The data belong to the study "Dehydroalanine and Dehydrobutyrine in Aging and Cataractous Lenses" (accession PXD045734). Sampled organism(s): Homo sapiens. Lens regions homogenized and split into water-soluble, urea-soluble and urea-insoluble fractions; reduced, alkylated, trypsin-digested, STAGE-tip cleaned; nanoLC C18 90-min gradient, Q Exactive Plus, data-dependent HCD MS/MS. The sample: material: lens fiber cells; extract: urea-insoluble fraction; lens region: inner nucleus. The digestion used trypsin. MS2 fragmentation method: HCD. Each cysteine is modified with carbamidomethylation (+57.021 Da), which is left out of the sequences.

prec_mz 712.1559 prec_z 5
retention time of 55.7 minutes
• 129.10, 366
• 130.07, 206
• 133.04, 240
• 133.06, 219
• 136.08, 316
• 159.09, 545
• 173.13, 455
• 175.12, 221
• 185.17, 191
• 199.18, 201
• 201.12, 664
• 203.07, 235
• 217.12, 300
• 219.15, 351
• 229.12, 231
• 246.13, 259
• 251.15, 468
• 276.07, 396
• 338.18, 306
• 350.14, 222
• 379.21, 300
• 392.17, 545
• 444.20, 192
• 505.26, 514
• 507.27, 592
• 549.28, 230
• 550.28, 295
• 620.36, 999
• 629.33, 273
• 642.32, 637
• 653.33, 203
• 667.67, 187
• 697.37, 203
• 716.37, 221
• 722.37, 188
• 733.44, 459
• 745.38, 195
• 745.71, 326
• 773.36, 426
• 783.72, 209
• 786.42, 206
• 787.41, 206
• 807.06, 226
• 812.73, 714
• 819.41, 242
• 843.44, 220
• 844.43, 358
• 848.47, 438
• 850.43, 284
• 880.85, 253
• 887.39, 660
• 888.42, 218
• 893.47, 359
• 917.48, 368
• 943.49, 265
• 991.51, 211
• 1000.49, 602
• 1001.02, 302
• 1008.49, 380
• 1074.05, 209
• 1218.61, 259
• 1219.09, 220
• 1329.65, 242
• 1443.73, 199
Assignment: LHQQLLDCLSDSFDVTNKLTEVLNMHLGCR, 99%
Modifications: only the fixed ones
Elemental formula: C151H246N44O49S3
Calculated mass: 3555.7272 Da
Mass error: +4.5 ppm
Bond coverage: 21 of 29
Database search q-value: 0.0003
Annotated peaks: y1 175.12 | y3 392.17 | y4 505.26 | y5 642.32 | y6 773.36 | y7 887.39 | y7++ 444.20 | y8 1000.49 | y9++ 550.28 | y11 1329.65 | y15++ 893.47 | y18++ 1074.05 | y18+++ 716.37 | y19+++ 745.38 | y20+++ 783.72 | y21++ 1218.61 | y21+++ 812.73 | y22+++ 850.43 | b2 251.15 | b3 379.21 | b4 507.27 | b5 620.36 | b6 733.44 | b7 848.47 | b8 1008.49 | y17-H2O++ 991.51 | b11-H2O++ 653.33 | int(LS-CO) 173.13 | int(LS) 201.12 | int(SD) 203.07 | int(LD) 229.12 | int(DC) 276.07 | int(DSF) 350.14 | imm(C(cam)) 133.04 | y19+++ isotope 745.71